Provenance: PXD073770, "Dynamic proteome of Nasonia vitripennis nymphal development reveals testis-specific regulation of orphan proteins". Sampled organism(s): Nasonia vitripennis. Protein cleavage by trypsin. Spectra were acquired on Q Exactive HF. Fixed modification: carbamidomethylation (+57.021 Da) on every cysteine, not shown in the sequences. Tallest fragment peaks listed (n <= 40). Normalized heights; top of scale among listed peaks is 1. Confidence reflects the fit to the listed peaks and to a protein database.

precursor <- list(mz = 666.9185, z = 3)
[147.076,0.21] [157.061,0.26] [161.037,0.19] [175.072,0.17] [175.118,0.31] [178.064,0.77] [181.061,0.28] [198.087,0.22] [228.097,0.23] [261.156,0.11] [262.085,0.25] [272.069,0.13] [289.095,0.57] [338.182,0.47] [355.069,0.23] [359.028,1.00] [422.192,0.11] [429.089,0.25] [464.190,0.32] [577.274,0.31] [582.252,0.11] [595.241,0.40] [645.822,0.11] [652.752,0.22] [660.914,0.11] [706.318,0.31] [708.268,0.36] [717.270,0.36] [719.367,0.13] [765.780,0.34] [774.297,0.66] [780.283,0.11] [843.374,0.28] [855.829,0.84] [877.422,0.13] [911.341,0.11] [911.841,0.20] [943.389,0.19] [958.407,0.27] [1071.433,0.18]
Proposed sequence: CQYNEDCADHEICER
Confidence: 0.99
Modifications: only the fixed ones
Monoisotopic mass: 1997.7302 Da
Bonds covered: 11 of 14
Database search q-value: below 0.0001
Organism: Nasonia vitripennis
Order not shown by the fragments: C1-Q2, C7-A8, C13-E14
Explained peaks:
y1	175.12
b2-NH3	272.07
b2	289.10
y6 2+	422.19
y3	464.19
y4	577.27
y9 2+	595.24
y10 2+	652.75
parent-H2O 3+	660.91
y5	706.32
y11-H2O 2+	708.27
y11 2+	717.27
y12-NH3 2+	765.78
y12 2+	774.30
y6	843.37
y13 2+	855.83
y14-NH3 2+	911.34
y14-NH3 2+ M+1	911.84
y7	958.41